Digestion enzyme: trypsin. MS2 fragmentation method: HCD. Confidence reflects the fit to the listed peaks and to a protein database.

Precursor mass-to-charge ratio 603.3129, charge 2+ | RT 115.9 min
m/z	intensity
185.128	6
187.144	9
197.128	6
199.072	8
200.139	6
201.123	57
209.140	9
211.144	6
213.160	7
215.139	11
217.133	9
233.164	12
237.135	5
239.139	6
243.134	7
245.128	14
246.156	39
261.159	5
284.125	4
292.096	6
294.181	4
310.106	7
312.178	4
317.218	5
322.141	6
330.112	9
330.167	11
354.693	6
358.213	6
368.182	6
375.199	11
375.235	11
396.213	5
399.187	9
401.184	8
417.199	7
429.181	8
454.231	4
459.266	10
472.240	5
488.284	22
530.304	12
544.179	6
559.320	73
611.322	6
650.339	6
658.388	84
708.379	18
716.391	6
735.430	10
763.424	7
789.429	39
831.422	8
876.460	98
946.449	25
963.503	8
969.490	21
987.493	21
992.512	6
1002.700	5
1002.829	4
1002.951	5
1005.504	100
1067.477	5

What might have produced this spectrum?
SLESMVALEAR 99%

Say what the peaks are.
* 246.156 = y2
* 375.199 = y3
* 488.284 = y4
* 559.320 = y5
* 658.388 = y6
* 789.429 = y7
* 876.460 = y8
* 1005.504 = y9
* 201.123 = b2
* 330.167 = b3
* 417.199 = b4
* 831.422 = b8
* 987.493 = y9-H2O
* 399.187 = b4-H2O
* 185.128 = int AL
* 215.139 = int LE-CO
* 243.134 = int LE

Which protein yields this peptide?
magnesium chelatase (bchH-1, Q8KB39), residues 1153 to 1163.

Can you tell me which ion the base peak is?
m/z 1005.504 = y9; the last 9 residues (ESMVALEAR), charge 1+.